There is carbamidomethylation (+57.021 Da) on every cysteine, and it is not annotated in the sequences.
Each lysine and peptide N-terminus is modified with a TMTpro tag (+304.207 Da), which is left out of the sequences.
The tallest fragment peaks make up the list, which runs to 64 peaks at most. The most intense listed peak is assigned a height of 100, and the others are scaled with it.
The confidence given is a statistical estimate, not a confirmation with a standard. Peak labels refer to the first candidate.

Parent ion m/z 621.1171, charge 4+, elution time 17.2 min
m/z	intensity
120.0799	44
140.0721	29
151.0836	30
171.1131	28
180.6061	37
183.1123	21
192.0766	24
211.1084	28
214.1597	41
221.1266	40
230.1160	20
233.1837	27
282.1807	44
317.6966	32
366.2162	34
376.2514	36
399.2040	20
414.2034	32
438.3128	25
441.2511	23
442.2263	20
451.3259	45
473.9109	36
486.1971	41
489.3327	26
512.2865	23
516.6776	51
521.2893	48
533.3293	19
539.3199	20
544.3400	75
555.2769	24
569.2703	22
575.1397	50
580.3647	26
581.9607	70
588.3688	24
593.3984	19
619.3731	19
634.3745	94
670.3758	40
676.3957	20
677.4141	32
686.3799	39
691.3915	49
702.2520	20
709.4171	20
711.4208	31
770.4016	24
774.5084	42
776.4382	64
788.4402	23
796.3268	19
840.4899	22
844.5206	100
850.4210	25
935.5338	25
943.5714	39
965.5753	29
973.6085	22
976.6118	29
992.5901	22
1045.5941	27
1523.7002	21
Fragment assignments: y1 +K = 451.3259; y2 +E = 580.3647; y3 +E = 709.4171; y15 2+ = 1045.5941; b2 +SE = 521.2893; b3 +L = 634.3745; b5 +PL = 844.5206; b6 +V = 943.5714; y3-H2O = 691.3915; immonium F = 120.0799
Call: SELPLVIQTFLNLEEK (confidence 0.99)
Theoretical neutral mass: 2480.4387 Da
Explained intensity: 23%
Bond coverage: 8 of 15
Neutral mass: 2480.439 Da
Residues whose order the peaks leave open: P4-L5, I7-L13

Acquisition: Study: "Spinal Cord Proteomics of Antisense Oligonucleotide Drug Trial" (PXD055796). The biological source of the sample is Homo sapiens. Peptides were generated by digestion with trypsin. The peptide ions were fragmented by HCD; the mass spectrometer was Orbitrap Astral.